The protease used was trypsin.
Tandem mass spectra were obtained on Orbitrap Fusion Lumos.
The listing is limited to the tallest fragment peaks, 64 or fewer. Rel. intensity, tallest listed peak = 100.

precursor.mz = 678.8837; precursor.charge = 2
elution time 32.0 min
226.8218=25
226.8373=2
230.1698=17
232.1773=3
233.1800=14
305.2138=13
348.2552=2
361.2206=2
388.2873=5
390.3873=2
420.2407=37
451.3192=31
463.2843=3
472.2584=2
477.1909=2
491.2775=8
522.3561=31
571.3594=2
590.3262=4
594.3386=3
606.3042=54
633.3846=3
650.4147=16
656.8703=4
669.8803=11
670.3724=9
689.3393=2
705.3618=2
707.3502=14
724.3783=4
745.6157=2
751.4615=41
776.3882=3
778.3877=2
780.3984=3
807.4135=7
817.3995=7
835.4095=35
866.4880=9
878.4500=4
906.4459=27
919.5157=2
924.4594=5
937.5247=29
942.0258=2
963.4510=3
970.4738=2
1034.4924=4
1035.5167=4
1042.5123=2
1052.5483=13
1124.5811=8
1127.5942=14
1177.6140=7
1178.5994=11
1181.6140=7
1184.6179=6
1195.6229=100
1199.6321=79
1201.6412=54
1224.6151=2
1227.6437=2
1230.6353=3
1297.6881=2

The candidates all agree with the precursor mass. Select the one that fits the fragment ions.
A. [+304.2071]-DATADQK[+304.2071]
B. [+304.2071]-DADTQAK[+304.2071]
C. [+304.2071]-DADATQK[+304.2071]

Candidate B: [+304.2071]-DADTQAK[+304.2071]. Ion matches (b and y): 7 for A, 12 for B and 9 for C.

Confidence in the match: 99%
Peak annotations:
m/z 305.2138: whole tag
m/z 420.2407: b1
m/z 451.3192: y1
m/z 463.2843: a2
m/z 491.2775: b2
m/z 522.3561: y2
m/z 606.3042: b3
m/z 633.3846: y3-17
m/z 650.4147: y3
m/z 669.8803: precursor-18(2+)
m/z 670.3724: precursor-17(2+)
m/z 689.3393: b4-18
m/z 707.3502: b4
m/z 751.4615: y4
m/z 807.4135: a5
m/z 817.3995: b5-18
m/z 835.4095: b5
m/z 866.4880: y5
m/z 878.4500: a6
m/z 906.4459: b6
m/z 919.5157: y6-18
m/z 937.5247: y6